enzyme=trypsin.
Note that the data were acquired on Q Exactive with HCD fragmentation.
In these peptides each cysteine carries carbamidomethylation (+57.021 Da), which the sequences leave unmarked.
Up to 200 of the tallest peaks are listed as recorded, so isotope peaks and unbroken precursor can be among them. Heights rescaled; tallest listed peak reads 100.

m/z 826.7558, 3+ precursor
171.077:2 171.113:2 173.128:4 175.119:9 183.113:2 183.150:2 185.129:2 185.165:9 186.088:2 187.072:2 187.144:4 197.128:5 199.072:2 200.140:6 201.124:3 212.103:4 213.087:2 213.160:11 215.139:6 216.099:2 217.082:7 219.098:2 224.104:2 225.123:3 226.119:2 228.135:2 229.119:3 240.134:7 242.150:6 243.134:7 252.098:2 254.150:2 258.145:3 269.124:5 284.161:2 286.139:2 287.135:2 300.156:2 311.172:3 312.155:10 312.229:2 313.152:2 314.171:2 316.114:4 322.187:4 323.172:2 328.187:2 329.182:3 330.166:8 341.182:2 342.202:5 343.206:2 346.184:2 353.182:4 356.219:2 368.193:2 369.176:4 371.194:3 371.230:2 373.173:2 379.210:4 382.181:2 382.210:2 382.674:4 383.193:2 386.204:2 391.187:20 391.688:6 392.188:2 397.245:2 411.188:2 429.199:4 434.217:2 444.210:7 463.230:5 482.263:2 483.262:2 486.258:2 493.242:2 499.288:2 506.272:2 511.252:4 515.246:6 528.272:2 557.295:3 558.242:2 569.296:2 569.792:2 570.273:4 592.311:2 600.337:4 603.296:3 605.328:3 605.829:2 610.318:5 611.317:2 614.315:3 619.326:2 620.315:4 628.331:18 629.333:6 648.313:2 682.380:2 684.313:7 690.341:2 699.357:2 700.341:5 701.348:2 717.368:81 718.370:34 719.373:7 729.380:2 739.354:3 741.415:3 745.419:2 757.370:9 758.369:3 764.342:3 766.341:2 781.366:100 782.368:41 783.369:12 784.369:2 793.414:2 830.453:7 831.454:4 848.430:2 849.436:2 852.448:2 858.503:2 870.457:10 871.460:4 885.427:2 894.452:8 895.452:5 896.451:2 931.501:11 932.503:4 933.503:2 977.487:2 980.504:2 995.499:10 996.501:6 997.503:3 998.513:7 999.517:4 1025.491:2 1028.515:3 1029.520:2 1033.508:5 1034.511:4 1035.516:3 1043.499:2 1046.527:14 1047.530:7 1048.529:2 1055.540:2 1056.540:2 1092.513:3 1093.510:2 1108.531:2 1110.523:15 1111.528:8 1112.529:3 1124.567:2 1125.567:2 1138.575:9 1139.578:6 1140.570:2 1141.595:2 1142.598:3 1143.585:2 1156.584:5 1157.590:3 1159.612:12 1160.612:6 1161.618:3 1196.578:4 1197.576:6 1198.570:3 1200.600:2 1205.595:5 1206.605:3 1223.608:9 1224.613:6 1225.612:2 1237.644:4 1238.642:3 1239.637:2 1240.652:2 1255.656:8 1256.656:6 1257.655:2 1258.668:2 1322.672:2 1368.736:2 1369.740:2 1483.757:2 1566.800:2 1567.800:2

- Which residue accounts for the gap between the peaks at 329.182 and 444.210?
  Peak-to-peak difference 115.028; matches aspartate (D), residue mass 115.027.

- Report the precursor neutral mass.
  With 1.00728 as the proton mass, (m/z − 1.00728) × 3 = 2477.246 Da.

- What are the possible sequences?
  AKEDAIELQGTVLDTLPNTM(+15.99)FR
P(correct): 99%

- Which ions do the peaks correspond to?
  781.366 (y(6)), 717.368 (y(19)+++), 782.368 (y(6) M+1), 391.187 (y(6)++), 628.331 (b(6)), 1110.523 (y(9)), 1046.527 (y(9)-CH4SO), 1159.612 (y(10)-CH4SO), 783.369 (y(6) M+2), 931.501 (y(8)-CH4SO), 213.160 (internal VL), 312.155 (b(3)-NH3), 870.457 (b(8)), 995.499 (y(8)), 757.370 (b(7)), 1223.608 (y(10)), 1138.575 (b(11)-H2O), 175.119 (y(1)), 185.165 (internal VL-CO), 894.452 (y(7)), 1111.528 (y(9) M+1), 330.166 (internal LDT), 1255.656 (b(12)), 684.313 (y(5)), 217.082 (internal DT), 830.453 (y(7)-CH4SO), 444.210 (b(4)), 998.513 (b(9)), 1047.530 (y(9)-CH4SO M+1), 240.134 (internal KE-H2O), 243.134 (internal IE), 996.501 (y(8) M+1), 391.688 (y(6)++ M+1), 515.246 (b(5)), 1139.578 (b(11)-H2O M+1), 242.150 (internal LQ), 1160.612 (y(10)-CH4SO M+1), 1224.613 (y(10) M+1), 629.333 (b(6) M+1), 200.140 (b(2)), 215.139 (internal TL), 1256.656 (b(12) M+1), 269.124 (internal QGT-H2O), 1156.584 (b(11)), 610.318 (b(6)-H2O), 197.128 (internal TL-H2O), 895.452 (y(7) M+1), 1205.595 (y(10)-H2O), 871.460 (b(8) M+1), 429.199 (internal EDAI), 187.144 (internal TL-CO), 1237.644 (b(12)-H2O), 212.103 (internal PN), 932.503 (y(8)-CH4SO M+1), 322.187 (y(2)), 620.315 (y(5)-CH4SO), 831.454 (y(7)-CH4SO M+1), 316.114 (internal EDA), 600.337 (a(6)), 173.128 (internal TV-CO), 353.182 (internal ELQ-H2O), 570.273 (y(4)), 999.517 (b(9) M+1), 382.674 (y(6)-NH3++), 764.342 (y(6)-NH3), 997.503 (y(8) M+2), 1238.642 (b(12)-H2O M+1), 258.145 (internal KE), 329.182 (b(3)), 225.123 (internal IE-H2O), 1206.605 (y(10)-H2O M+1), 1092.513 (y(9)-H2O), 1157.590 (b(11) M+1), 201.124 (internal TV), 1112.529 (y(9) M+2), 371.194 (internal ELQ), 229.119 (internal LD), 758.369 (b(7) M+1), 311.172 (b(3)-H2O), 1161.618 (y(10)-CH4SO M+2), 185.129 (internal AI), 183.113 (b(2)-NH3), 896.451 (y(7) M+2), 328.187 (internal VLD), 569.792 (b(11)-H2O++), 392.188 (y(6)++ M+2), 1048.529 (y(9)-CH4SO M+2), 313.152 (internal PNT), 186.088 (internal QG), 1566.800 (b(15)-H2O), 1368.736 (b(13)), 611.317 (b(6)-H2O M+1), 300.156 (internal DAI), 1257.655 (b(12) M+2), 314.171 (internal AIE), 1369.740 (b(13) M+1), 199.072 (internal DT-H2O), 977.487 (y(8)-H2O), 1093.510 (y(9)-H2O M+1), 784.369 (y(6) M+3), 1055.540 (b(10)), 619.326 (b(12)-H2O++), 216.099 (internal NT), 382.181 (y(6)-H2O++), 1567.800 (b(15)-H2O M+1), 1225.612 (y(10) M+2), 371.230 (internal GTVL), 386.204 (internal QGTV), 1258.668 (b(12) M+3), 356.219 (internal IEL), 506.272 (y(4)-CH4SO), 287.135 (internal QGT), 1483.757 (b(14)), 528.272 (b(10)++), 933.503 (y(8)-CH4SO M+2), 1239.637 (prec++), 729.380 (a(7)), 373.173 (internal KED), 1322.672 (y(11)), 187.072 (internal DA), 980.504 (b(9)-H2O), 1056.540 (b(10) M+1), 852.448 (b(8)-H2O)